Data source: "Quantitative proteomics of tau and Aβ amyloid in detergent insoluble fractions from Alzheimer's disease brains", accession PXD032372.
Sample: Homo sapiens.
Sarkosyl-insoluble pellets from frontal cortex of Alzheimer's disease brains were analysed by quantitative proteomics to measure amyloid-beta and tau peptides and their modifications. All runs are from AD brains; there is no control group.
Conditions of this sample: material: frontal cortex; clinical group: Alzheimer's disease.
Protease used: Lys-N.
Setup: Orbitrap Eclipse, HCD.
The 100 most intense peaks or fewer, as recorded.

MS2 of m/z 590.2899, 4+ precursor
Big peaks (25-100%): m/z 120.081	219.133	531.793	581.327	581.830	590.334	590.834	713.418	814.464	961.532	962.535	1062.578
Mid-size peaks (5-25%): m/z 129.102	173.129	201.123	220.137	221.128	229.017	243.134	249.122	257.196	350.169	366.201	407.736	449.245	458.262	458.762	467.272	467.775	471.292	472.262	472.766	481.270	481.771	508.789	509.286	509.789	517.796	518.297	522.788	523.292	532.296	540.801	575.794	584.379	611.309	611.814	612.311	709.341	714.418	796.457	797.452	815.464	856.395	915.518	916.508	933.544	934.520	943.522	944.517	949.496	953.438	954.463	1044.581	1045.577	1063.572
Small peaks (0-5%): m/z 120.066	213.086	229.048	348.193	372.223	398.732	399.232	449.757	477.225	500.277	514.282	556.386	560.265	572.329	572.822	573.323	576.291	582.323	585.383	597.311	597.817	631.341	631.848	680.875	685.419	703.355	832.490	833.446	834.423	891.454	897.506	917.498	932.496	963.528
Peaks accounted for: 120.08 (immonium F), 611.31 (b12^2), 856.40 (y7), 953.44 (y8), 611.81 (b12^2+i), 575.79 (b11^2), 612.31 (b12^2+2i), 477.23 (y8^2), 891.45 (b8-NH3), 120.07 (y1), 703.36 (b14^2), 560.27 (y10-H2O^2), 576.29 (b11^2+i)
Likeliest peptide: KNVLGHMQQGGAPSPFDRNFGT (confidence 0.60)
Neutral mass: 2357.130 Da
Further peaks fit a co-eluting peptide: KKDVLETFTV (2+), giving 219.13 (y2), 257.20 (b2), 366.20 (y3), 372.22 (b3), 471.29 (b4), 584.38 (b5), 713.42 (b6), 814.46 (b7), 961.53 (b8), 1062.58 (b9)